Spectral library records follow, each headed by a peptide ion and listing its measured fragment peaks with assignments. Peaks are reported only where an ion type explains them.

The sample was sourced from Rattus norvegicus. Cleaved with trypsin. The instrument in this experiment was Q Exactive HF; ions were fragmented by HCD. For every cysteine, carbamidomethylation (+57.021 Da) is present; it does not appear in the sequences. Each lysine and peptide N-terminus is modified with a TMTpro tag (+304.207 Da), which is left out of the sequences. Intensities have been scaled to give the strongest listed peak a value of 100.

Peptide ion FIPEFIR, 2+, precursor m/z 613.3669
120.081	89	Imm-F
158.093	19	y_1-NH3
175.119	100	y_1
183.149	9	internal IP-CO
199.108	19	internal PE-CO
211.144	10	internal IP
227.103	60	internal PE
233.165	20	internal FI-CO
261.160	10	internal FI
271.177	19	y_2-NH3
288.203	10	y_2
305.214	28	cleaved tag
340.186	6	internal IPE
374.171	67	internal PEF
418.245	19	y_3-NH3
424.288	18	a_1
435.272	40	y_3
452.283	61	b_1
487.255	15	internal IPEF
537.372	10	a_2
564.314	15	y_4
565.367	49	b_2
644.341	33	y_5-NH3
661.366	27	y_5
774.451	9	y_6
791.462	25	b_4
Match confidence: high, 99%

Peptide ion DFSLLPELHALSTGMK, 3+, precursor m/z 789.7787
120.081	20	Imm-F
305.214	23	cleaved tag
322.187	5	internal LHA
340.186	5	internal LPE
420.241	7	b_1
451.320	100	y_1
636.331	4	b_3-H2O
639.381	6	y_3
654.342	12	b_3
739.431	5	a_4
740.429	5	y_4
749.417	4	b_4-H2O
767.426	24	b_4
827.461	6	y_5
880.510	26	b_5
940.546	6	y_6
1106.605	5	b_7
1219.690	4	b_8
Match confidence: high, 99%

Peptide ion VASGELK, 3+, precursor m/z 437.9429
198.088	6	internal ASG-H2O
216.098	7	internal ASG
305.215	42	cleaved tag
376.288	37	a_1
404.283	100	b_1
451.320	100	y_1
564.405	23	y_2
619.376	5	b_4
675.437	6	y_3-H2O
720.421	5	a_5
730.407	4	b_5-H2O
748.417	11	b_5
Match confidence: fairly high, 90%

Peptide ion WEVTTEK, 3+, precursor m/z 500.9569
159.092	5	Imm-W
305.214	40	cleaved tag
451.320	64	y_1
463.299	18	a_1
491.294	37	b_1
562.352	9	y_2-H2O
580.363	28	y_2
620.336	100	b_2
681.410	13	y_3
691.411	7	a_3
719.405	14	b_3
802.442	6	b_4-H2O
Match confidence: high, 98%

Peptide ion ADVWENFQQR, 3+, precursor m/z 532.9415
120.081	20	Imm-F
158.092	7	y_1-NH3
159.092	91	Imm-W
175.119	23	y_1
226.082	3	internal EN-H2O
244.093	3	internal EN
276.134	3	internal FQ
286.151	7	y_2-NH3
303.177	7	y_2
305.214	9	cleaved tag
348.256	3	a_1
376.251	10	b_1
390.177	2	internal NFQ
414.209	5	y_3-NH3
431.236	9	y_3
491.278	100	b_2
561.278	2	y_4-NH3
562.353	10	a_3
578.304	12	y_4
590.347	36	b_3
675.320	6	y_5-NH3
692.347	19	y_5
748.433	2	a_4
776.426	3	b_4
803.379	5	y_6-H2O
804.362	5	y_6-NH3
821.390	13	y_6
Match confidence: high, 99%

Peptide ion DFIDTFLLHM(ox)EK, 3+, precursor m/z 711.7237
120.081	100	Imm-F
251.150	7	internal LH
305.214	29	cleaved tag
400.733	11	y_4-CH4SO++
420.241	22	b_1
432.732	6	y_4++
451.320	75	y_1
562.352	10	y_2-H2O
567.310	24	b_2
580.363	47	y_2
663.400	37	y_3-CH4SO
680.394	16	b_3
727.396	6	y_3
795.421	30	b_4
800.459	19	y_4-CH4SO
878.458	21	b_5-H2O
896.468	26	b_5
1015.543	9	a_6
1025.526	9	b_6-H2O
1043.536	19	b_6
1156.621	13	b_7
Match confidence: high, 99%